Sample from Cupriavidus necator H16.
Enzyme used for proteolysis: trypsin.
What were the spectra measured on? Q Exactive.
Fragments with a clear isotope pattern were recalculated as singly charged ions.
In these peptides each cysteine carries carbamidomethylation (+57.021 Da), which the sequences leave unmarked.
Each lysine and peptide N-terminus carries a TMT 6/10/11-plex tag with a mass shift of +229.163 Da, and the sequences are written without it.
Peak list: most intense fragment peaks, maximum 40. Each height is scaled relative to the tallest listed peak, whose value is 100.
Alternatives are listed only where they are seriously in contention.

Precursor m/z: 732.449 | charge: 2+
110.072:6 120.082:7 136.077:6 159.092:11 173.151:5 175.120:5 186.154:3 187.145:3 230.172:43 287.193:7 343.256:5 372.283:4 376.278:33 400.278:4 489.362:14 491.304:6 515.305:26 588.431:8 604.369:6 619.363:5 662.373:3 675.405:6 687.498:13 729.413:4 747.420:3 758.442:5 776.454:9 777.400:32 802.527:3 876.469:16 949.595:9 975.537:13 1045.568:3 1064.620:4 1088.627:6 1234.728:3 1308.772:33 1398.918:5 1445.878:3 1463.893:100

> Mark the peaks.
parent = 1463.893, tag ion = 230.172, y1 = 376.278, b5 = 777.400, b3 = 515.305, b6 = 876.469, y2 = 489.362, b7 = 975.537, y4 = 687.498, y6 = 949.595, y3 = 588.431, b1 = 287.193, imm. F = 120.082, b8 = 1088.627, a2 = 372.283, b2 = 400.278, y7 = 1064.620, b4 = 662.373, y5 = 802.527

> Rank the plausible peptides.
GLDFDVVLK, probability 99%

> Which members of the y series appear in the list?
y1, y2, y3, y4, y5, y6 and y7.

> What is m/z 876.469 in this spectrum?
That's b6 at m/z 876.469, in other words the first 6 residues (GLDFDV), charge 1+.

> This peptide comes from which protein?
Homoserine dehydrogenase (thrA, Q0K9F8), residues 173 to 181.